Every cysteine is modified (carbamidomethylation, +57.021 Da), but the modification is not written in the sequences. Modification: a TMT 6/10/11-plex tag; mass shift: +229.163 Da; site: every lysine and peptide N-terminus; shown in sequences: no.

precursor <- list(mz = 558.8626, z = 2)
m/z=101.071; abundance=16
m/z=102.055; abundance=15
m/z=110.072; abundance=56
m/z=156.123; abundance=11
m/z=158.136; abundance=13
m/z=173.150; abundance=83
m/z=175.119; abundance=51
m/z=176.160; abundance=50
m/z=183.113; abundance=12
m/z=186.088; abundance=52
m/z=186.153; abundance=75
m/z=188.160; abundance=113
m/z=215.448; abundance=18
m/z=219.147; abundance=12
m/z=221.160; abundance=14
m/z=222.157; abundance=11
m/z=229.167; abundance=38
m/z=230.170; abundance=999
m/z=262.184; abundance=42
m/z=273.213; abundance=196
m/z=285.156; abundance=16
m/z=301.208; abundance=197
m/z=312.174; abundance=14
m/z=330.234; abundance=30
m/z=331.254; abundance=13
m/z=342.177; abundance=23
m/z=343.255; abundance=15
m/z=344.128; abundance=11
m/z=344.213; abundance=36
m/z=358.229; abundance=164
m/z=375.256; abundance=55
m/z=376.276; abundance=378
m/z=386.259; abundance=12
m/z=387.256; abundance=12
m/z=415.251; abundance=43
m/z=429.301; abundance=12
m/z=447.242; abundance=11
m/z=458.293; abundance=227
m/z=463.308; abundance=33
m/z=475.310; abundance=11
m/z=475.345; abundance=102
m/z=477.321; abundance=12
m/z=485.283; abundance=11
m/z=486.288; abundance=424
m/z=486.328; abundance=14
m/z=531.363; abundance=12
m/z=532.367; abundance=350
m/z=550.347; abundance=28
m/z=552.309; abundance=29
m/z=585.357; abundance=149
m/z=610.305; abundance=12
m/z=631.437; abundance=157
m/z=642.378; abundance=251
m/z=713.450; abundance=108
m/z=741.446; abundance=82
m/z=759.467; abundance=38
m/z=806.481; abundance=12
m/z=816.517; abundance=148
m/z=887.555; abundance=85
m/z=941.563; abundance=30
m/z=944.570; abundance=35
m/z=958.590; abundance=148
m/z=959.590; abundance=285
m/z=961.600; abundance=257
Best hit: AGQVGVK
Confidence in the match: confident
Matched intensity: 69%
Bond coverage: 6 of 6
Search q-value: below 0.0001
From protein: AHNAK nucleoprotein 2 (Ahnak2, A0A7N9VR94)
Organism: Mus musculus
Measured neutral mass: 1115.711 Da
Annotation: {"376.276": "y1", "475.345": "y2", "532.367": "y3", "631.437": "y4", "816.517": "y6", "301.208": "b1", "358.229": "b2", "486.288": "b3", "585.357": "b4", "642.378": "b5", "741.446": "b6", "273.213": "a1", "330.234": "a2", "458.293": "a3", "713.450": "a6", "550.347": "p-NH3 2+", "186.088": "int(GQ)", "285.156": "int(GQV)", "342.177": "int(GQVG)", "101.071": "immonium Q", "230.170": "cleaved tag"}

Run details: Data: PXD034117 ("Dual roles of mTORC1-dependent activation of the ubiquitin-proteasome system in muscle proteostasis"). The analysed material came from Mus musculus. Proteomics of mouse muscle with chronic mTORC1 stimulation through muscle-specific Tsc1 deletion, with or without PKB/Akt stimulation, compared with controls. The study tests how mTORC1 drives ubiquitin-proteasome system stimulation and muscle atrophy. Conditions of this sample: material: skeletal muscle. Enzyme: trypsin. Recorded on Q Exactive HF.